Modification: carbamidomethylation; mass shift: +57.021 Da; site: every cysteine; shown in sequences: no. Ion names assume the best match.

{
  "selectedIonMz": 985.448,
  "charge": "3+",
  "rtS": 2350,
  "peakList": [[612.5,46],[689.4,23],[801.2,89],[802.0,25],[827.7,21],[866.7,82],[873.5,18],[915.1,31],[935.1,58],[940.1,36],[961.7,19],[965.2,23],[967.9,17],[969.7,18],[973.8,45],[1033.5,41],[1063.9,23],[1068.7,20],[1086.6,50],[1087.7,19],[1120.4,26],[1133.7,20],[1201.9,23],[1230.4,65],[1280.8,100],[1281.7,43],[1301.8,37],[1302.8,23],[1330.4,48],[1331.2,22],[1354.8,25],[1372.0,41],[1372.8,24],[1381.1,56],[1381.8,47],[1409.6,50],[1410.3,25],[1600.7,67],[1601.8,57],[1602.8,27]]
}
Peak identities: 689.4 y5, 873.5 y7, 1033.5 y8, 1301.8 y10, 1600.7 y13, 801.2 y13 2+, 866.7 y14 2+, 935.1 y15 2+, 1063.9 y18 2+, 1120.4 y19 2+, 1201.9 y20 2+, 1230.4 y21 2+, 1280.8 y22 2+, 1330.4 y23 2+, 1381.1 y24 2+, 1409.6 y25 2+, 940.1 y25 3+, 1086.6 b11, 612.5 b12 2+, 1354.8 b13, 827.7 b16 2+, 961.7 b18 2+, 1133.7 b21 2+, 969.7 b10-H2O, 1381.8 b25-H2O 2+, 1087.7 b11 isotope, 1302.8 y10 isotope, 1601.8 y13 isotope
Best hit: HGTVTGYLSAVHMPSDMHCAIEQQER, probability 99%
Share of listed intensity explained: 77%
Backbone bonds with an ion: 15 of 25
Organism: Trypanosoma brucei
Neutral mass: 2953.322 Da

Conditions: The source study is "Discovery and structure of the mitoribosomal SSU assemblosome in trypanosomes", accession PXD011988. Derived from Trypanosoma brucei brucei TREU927. Protease used: trypsin. For these measurements the instrument was LTQ Orbitrap Elite. Fragment masses are of low resolution, good to about 0.5 m/z.